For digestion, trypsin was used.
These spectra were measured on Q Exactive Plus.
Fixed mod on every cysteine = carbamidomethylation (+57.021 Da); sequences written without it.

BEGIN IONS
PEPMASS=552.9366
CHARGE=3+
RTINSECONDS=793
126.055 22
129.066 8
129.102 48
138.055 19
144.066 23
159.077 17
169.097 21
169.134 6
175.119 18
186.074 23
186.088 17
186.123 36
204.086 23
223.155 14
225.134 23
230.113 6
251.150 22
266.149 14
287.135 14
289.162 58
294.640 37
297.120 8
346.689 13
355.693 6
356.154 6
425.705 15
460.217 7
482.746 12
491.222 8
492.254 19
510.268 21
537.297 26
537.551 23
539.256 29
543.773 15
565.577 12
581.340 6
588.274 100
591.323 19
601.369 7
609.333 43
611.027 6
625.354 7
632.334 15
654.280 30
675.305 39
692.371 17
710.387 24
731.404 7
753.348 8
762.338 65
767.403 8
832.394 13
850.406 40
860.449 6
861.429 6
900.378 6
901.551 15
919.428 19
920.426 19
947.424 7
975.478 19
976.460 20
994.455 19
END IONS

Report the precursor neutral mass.
1655.788 Da, from (m/z − 1.00728) × 3.

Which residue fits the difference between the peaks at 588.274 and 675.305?
The gap comes to 87.031. The residue that fits is serine (S), residue mass 87.032.

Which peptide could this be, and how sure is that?
HIGTTVTGQSSPSDNR, probability 0.99

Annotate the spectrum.
y1 = 175.119, y2 = 289.162, y4 = 491.222, y5 = 588.274, y5^2 = 294.640, y6 = 675.305, y7 = 762.338, y9 = 947.424, b2 = 251.150, b5 = 510.268, b6 = 609.333, b7 = 710.387, b7^2 = 355.693, b8 = 767.403, b5-18 = 492.254, b6-18 = 591.323, b7-18 = 692.371, b7-18^2 = 346.689, b10-18^2 = 482.746, a2 = 223.155, a6 = 581.340, int(GT) = 159.077, int(GQ) = 186.088, int(TGQ) = 287.135

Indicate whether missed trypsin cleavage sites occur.
No site was missed.

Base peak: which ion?
You are looking at y5 at m/z 588.274, which corresponds to the last 5 residues (PSDNR), charge 1+.